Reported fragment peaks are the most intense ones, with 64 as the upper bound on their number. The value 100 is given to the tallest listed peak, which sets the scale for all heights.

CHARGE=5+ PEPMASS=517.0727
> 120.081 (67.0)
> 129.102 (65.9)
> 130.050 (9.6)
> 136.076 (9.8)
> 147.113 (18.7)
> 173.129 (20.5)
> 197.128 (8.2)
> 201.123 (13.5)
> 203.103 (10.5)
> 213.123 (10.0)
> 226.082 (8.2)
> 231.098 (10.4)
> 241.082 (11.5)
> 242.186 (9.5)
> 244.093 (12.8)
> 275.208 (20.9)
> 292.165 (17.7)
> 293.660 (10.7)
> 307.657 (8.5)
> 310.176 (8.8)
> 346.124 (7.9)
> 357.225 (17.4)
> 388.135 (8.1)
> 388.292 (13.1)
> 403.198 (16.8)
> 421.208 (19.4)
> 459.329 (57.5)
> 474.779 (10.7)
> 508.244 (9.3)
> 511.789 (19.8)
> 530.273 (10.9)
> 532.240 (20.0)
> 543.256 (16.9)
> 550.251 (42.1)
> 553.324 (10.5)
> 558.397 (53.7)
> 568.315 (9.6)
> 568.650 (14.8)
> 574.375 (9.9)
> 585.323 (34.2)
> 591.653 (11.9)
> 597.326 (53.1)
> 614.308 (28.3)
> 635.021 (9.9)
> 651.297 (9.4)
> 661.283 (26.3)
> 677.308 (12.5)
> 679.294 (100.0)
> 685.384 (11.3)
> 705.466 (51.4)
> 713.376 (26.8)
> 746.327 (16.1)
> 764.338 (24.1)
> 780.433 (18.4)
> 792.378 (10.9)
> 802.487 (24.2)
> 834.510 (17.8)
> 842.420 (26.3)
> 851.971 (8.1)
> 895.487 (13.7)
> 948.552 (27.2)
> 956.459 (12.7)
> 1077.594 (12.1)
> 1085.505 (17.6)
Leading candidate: KYEEELSLRPC(cam)VENEFVALKK 99%
PTMs: carbamidomethylation on C11; Molecular formula: C115H185N29O36S; Intensity explained: 67%; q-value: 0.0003; Source protein: Keratin, type II cuticular Hb2 (KRT82, Q9NSB4)
Matched peaks: 120.08 [imm. F] | 129.10 [y1-H2O] | 136.08 [imm. Y] | 147.11 [y1] | 173.13 [internal-LS-CO] | 201.12 [internal-LS] | 226.08 [internal-EN-H2O] | 242.19 [internal-LK] | 244.09 [internal-EN] | 275.21 [y2] | 292.17 [b2] | 357.23 [internal-SLR] | 388.14 [internal-EEE] | 388.29 [y3] | 403.20 [b3-H2O] | 421.21 [b3] | 459.33 [y4] | 474.78 [y8++] | 532.24 [b4-H2O] | 550.25 [b4] | 558.40 [y5] | 568.32 [y14+++] | 568.65 [y14+++ M+1] | 597.33 [y15+++] | 635.02 [y16+++] | 651.30 [a5] | 661.28 [b5-H2O] | 679.29 [b5] | 705.47 [y6] | 792.38 [b6] | 834.51 [y7] | 851.97 [y14++] | 895.49 [y15++] | 948.55 [y8] | 1077.59 [y9]

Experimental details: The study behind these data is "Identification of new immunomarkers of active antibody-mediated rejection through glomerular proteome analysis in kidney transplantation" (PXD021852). The sample is from Homo sapiens. Sample conditions: material: laser-microdissected glomeruli from FFPE kidney allograft biopsy. Digest: trypsin. Data acquired on Orbitrap Fusion Lumos.